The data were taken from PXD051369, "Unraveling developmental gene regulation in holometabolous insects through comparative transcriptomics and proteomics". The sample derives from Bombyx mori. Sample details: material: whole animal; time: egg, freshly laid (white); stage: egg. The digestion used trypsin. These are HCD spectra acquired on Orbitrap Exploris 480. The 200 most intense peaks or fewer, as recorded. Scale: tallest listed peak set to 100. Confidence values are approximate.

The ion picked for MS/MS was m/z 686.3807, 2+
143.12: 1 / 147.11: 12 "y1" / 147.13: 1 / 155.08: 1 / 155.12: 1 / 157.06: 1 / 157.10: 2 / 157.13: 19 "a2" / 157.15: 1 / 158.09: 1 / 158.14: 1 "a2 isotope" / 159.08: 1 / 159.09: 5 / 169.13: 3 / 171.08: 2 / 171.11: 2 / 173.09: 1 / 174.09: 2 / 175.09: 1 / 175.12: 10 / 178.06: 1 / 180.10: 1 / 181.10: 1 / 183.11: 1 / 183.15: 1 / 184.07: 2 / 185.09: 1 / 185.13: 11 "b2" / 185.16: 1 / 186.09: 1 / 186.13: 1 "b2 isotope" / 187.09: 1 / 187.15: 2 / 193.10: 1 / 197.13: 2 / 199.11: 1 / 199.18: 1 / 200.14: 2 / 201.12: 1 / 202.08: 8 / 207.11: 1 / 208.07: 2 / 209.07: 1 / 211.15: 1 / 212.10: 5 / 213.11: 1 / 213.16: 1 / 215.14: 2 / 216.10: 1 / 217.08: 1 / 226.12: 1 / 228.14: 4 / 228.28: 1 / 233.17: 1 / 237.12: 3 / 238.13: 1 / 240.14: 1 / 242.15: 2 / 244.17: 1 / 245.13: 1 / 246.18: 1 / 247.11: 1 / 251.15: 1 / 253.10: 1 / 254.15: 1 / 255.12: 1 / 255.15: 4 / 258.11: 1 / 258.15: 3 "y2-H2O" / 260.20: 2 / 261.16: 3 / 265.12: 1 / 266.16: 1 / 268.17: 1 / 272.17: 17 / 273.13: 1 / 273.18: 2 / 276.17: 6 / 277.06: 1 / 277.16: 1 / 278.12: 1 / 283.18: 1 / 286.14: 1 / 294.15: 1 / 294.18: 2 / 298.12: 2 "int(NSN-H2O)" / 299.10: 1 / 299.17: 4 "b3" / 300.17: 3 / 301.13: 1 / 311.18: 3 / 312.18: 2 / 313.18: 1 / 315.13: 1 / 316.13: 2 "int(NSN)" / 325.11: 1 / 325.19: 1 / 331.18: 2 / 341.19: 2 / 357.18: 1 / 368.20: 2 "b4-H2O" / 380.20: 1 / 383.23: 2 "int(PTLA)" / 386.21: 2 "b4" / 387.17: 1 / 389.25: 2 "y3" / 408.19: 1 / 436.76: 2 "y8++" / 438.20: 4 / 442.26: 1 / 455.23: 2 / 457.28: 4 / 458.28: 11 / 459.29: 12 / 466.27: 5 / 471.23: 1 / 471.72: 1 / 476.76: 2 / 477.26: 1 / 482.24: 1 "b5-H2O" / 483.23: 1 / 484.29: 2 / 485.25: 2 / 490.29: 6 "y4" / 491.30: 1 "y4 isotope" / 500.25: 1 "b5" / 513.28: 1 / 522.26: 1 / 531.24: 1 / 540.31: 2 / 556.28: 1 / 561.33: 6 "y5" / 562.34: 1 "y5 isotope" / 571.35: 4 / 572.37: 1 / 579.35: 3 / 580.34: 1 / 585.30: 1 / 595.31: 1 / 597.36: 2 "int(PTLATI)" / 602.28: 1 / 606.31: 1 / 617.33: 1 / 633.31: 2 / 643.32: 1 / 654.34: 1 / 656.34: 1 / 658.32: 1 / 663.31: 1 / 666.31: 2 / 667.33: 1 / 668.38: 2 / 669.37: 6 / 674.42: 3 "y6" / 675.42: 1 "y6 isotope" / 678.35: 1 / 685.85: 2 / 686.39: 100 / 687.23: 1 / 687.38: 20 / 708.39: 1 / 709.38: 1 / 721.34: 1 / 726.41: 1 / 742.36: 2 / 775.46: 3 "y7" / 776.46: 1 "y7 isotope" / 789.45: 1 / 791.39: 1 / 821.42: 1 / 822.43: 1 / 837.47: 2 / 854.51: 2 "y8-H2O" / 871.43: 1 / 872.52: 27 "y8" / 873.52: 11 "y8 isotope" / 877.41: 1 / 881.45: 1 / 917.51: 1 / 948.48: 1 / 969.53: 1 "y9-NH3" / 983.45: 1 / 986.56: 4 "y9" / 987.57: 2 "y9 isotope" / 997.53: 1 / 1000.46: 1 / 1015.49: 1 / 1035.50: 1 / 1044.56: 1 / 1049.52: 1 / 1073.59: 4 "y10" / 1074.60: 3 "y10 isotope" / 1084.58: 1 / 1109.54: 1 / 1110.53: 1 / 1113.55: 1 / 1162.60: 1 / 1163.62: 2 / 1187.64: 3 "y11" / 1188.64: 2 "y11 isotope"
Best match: ALNSNPTLATIEK
Est. probability: 99%
Competing matches: -
PTMs: none | Calculated monoisotopic mass: 1370.7405 Da | Precursor mass error: +4.6 ppm | Backbone bonds with an ion: 10 of 12 | Precursor neutral mass: 1370.747 Da | Stretches of unproven order: A1-L2, I11-E12